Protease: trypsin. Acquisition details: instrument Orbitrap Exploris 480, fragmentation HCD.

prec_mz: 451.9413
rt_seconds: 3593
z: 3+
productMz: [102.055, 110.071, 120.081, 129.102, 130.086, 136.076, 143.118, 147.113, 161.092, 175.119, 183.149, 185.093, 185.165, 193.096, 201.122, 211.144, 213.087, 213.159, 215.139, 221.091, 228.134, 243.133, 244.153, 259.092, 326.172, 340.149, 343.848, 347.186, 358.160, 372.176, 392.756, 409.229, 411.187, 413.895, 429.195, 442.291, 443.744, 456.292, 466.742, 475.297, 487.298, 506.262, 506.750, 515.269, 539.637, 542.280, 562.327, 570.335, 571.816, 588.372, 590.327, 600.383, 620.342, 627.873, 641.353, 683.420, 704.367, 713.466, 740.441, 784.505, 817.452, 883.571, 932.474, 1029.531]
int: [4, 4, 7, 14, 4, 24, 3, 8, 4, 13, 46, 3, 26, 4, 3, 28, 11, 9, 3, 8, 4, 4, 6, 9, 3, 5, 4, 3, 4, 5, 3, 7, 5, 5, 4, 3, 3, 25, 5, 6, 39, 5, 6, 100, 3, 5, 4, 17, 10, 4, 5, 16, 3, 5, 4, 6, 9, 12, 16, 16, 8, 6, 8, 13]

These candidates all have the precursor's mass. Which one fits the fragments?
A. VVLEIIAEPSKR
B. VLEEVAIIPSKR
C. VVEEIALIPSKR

VLEEVAIIPSKR, labeled B. b and y ions that find a matching peak: 4 for A, 12 for B and 9 for C.

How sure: high
Fragment assignments: y(1) (175.119); y(4) (487.298); y(4)++ (244.153); y(5) (600.383); y(6) (713.466); y(7) (784.505); y(7)++ (392.756); y(8) (883.571); y(8)++ (442.291); y(11)++ (627.873); b(2) (213.159); b(6) (641.353); y(10)-H2O++ (562.327); a(2) (185.165); internal EEV-H2O (340.149); internal EEV (358.160); internal LEE (372.176); internal EEVA (429.195); immonium E (102.055)